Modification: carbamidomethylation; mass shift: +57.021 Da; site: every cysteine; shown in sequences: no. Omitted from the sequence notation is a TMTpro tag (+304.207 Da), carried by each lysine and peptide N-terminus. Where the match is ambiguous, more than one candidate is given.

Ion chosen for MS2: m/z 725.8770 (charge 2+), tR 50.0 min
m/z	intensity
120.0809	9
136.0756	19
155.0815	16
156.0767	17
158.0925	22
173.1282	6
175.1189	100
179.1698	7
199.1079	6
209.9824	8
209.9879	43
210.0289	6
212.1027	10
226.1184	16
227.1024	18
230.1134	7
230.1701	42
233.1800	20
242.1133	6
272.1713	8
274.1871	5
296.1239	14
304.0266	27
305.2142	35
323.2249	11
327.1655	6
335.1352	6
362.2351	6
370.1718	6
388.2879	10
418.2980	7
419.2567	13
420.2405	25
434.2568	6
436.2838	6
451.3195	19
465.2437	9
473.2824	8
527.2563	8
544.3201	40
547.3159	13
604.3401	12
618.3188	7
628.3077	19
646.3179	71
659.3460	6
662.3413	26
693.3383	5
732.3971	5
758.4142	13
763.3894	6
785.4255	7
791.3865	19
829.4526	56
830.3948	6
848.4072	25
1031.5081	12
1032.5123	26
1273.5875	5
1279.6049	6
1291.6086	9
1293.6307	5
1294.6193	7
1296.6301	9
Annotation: 158.0925 y1-NH3 | 175.1189 y1 | 305.2142 whole tag | 420.2405 b1 | 473.2824 y4 | 544.3201 y5 | 659.3460 y6 | 693.3383 b4 | 758.4142 y7 | 1031.5081 y10
What it could be: {"N(deam)GTDVDAANLR": "near certain, 98%"}
PTMs: deamidation on N1
Molecular formula: C53[13C]7H100N16[15N]2O23
Calculated monoisotopic mass: 1449.7384 Da
Precursor mass error: +0.7 ppm
Bonds covered: 6 of 10
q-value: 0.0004
From protein: Caspase-3 (Casp3, P55213)
Protein positions: 65-75
Residues the ladder does not order: G2-D4, A8-L10

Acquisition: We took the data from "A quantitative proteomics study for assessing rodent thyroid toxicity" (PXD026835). The sample was sourced from Rattus norvegicus. Peptides were generated by digestion with trypsin. Instrument: Q Exactive HF (fragmentation by HCD).